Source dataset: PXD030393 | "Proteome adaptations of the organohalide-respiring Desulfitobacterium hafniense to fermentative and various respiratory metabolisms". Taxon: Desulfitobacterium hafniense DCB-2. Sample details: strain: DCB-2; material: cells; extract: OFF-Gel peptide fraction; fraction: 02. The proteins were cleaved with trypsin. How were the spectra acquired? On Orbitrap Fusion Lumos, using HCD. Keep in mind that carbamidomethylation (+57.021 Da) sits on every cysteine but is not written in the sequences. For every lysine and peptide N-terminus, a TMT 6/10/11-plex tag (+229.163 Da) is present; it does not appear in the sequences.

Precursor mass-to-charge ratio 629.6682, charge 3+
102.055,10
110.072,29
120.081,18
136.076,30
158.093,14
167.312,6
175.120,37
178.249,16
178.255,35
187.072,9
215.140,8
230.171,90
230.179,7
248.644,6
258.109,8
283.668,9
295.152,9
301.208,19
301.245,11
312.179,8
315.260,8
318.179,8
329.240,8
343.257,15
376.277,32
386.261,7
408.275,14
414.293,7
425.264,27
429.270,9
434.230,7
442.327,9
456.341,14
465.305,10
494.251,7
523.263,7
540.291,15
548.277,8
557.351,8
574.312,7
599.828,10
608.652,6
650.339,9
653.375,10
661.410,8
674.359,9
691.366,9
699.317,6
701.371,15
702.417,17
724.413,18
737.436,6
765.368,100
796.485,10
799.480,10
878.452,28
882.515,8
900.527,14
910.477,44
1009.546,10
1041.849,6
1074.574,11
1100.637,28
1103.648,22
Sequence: M[+31.9898]TVGDIVGEAIDIHR (confidence 0.90)
PTMs: dioxidation on M1; Formula: C77[13C]4H136N21[15N]O27S; Calculated monoisotopic mass: 1885.9771 Da; Share of listed intensity explained: 47%; Bonds covered: 11 of 14; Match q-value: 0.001; Protein match: Oligopeptide/dipeptide ABC transporter, ATPase subunit (Dhaf_3017, B8FZX9); Order not fixed by the main ion series: M1-T2, V3-G4, G8-E9
Marked peaks:
  175.120 y1 +R
  312.179 y2 +H
  425.264 y3 +I
  540.291 y4 +D
  653.375 y5 +I
  724.413 y6 +A
  910.477 y8 +GE
  1009.546 y9 +V
  494.251 b2 +M[+31.9898]T
  650.339 b4 +VG
  765.368 b5 +D
  878.452 b6 +I
  158.093 y1-NH3
  295.152 y2-NH3
  523.263 y4-NH3
  258.109 internal GEA
  102.055 E immonium
  110.072 H immonium
  230.171 intact tag